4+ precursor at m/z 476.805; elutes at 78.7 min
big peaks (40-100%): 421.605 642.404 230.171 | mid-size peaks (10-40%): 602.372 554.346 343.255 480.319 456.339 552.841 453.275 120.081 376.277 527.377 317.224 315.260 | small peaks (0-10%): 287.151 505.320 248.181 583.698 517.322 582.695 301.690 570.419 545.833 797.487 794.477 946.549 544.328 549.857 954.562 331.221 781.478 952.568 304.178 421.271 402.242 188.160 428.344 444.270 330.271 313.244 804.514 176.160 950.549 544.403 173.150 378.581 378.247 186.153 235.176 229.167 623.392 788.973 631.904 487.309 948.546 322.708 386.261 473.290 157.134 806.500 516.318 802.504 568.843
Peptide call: (+229.16)-LLADFRK(+229.16)PEK(+229.16), probability 99%
Modified residues: a TMT 6/10/11-plex tag on the N-terminus, a TMT 6/10/11-plex tag on K7 and a TMT 6/10/11-plex tag on K10
Share of listed intensity explained: 66%
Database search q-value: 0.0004
Protein match: Dedicator of cytokinesis protein 9 (Dock9, Q8BIK4)
Location: 574-583
Observed mass: 1903.191 Da
Order not fixed by the main ion series: F5-R6
Assigned peaks: 421.605 is y6+++; 642.404 is b4+; 230.171 is intact tag; 602.372 is y3+; 343.255 is b1+; 480.319 is y4++; 456.339 is b2+; 120.081 is immonium F; 376.277 is y1+; 527.377 is b3+; 315.260 is a1+; 505.320 is y2+; 301.690 is y3++; 549.857 is y5-NH3++; 781.478 is y9++; 304.178 is int. FR; 428.344 is a2+; 623.392 is y6-NH3++; 631.904 is y6++; 487.309 is y2-H2O+; 473.290 is b6++

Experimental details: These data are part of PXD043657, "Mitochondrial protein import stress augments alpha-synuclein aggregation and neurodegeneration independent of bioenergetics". This sample is of Mus musculus origin. Recorded for this sample: material: spinal cord, Triton X-100 insoluble fraction; extract: 0.5% Triton X-100 insoluble fraction. Proteolytic enzyme: trypsin. Data were collected on Orbitrap Fusion Lumos.